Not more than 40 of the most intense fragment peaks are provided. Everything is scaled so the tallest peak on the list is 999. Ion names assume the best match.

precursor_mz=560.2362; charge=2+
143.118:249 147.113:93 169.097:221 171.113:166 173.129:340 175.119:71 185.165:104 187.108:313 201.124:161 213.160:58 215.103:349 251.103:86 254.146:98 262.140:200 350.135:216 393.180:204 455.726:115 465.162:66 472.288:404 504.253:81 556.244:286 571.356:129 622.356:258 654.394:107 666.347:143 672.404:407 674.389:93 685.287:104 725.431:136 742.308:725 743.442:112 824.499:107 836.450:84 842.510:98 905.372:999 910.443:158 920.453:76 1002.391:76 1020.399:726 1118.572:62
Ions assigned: y1 +K at 147.11, y2 +D at 262.14, y3 +M at 393.18, y4 +Y at 556.24, y5 +E at 685.29, y6 +G at 742.31, y7 +Y at 905.37, y8 +D at 1020.40, b2 +VD at 215.10, y8-H2O at 1002.39, a2 at 187.11, int(YGE) at 350.14, int(DYGE) at 465.16
Proposed peptide: VDYGEYMDK
How sure: secure, 99%
Share of listed intensity explained: 51%; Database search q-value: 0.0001; Protein match: Single-stranded DNA-binding protein, mitochondrial (Ssbp1, Q9CYR0); Protein positions: 114-122; Organism: Mus musculus; Observed mass: 1118.458 Da

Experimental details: Sampled organism(s): Mus musculus. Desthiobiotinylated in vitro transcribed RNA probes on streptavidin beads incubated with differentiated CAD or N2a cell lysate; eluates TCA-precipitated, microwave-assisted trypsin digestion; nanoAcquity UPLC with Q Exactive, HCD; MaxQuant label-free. Conditions of this sample: material: RNA pull-down eluate from differentiated neuronal cell lysate; extract: desthiobiotinylated RNA affinity purification. Proteins were proteolysed with trypsin. Tandem mass spectra were obtained on Q Exactive HF. Where isotope peaks gave a fragment's charge, it was converted to its singly charged m/z.